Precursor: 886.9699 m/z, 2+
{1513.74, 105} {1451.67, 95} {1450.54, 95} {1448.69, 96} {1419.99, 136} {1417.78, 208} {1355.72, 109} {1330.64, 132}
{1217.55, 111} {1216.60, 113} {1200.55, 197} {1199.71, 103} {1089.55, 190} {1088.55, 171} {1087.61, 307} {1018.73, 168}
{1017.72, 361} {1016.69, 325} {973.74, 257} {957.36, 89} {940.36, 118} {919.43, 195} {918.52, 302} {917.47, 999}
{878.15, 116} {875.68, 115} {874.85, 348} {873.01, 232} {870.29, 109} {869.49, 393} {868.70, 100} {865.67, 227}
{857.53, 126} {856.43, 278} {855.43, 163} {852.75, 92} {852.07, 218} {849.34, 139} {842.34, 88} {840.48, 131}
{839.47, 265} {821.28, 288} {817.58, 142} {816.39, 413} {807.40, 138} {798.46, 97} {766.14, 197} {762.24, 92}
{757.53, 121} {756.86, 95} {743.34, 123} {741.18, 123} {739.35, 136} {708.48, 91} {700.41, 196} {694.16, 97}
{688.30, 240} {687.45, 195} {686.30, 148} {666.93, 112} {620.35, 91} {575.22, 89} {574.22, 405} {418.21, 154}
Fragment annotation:
* 418.21 = y4
* 574.22 = y6
* 687.45 = y7
* 816.39 = y8
* 917.47 = y9
* 1016.69 = y10
* 1087.61 = y11
* 1216.60 = y12
* 1330.64 = y13
* 1417.78 = y14
* 766.14 = y15^2
* 686.30 = b6
* 757.53 = b7
* 856.43 = b8
* 957.36 = b9
* 1199.71 = b11
* 1355.72 = b13
* 798.46 = y8-18
* 1513.74 = y15-17
* 739.35 = b7-18
* 839.47 = b8-17
* 878.15 = p-18^2
* 575.22 = y6+i
* 817.58 = y8+i
* 840.48 = b8-17+i
* 857.53 = b8+i
* 918.52 = y9+i
* 1088.55 = y11+i
Assignment: LEISNEAVTEIGVEAAK
Match probability: 0.99
Lower-ranked matches: -
Formula: C76H129N19O29
Mass error: +2.8 ppm
Intensity explained: 50%
Bonds covered: 11 of 16
Source protein: Chalcone synthase (KP509_37G035600, A0A8T2Q6T4)
Location: 118-134
Neutral mass: 1771.925 Da

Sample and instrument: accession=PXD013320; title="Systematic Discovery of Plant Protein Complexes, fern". Sample from Ceratopteris richardii. Frozen fronds powdered, extracted in Tris/NaCl/NP40 buffer, fractionated by SEC (BioSep SEC-s4000), SP3 bead digestion with trypsin, C18 desalting, Orbitrap Fusion data-dependent CID, 75 min gradient. Sample conditions: run type: fraction series; material: frond extract; extract: native extract, size exclusion chromatography. Protein digestion was performed with trypsin. Measurements were performed with Orbitrap Fusion as the instrument. MS2 resolution: low (0.5 m/z tolerance).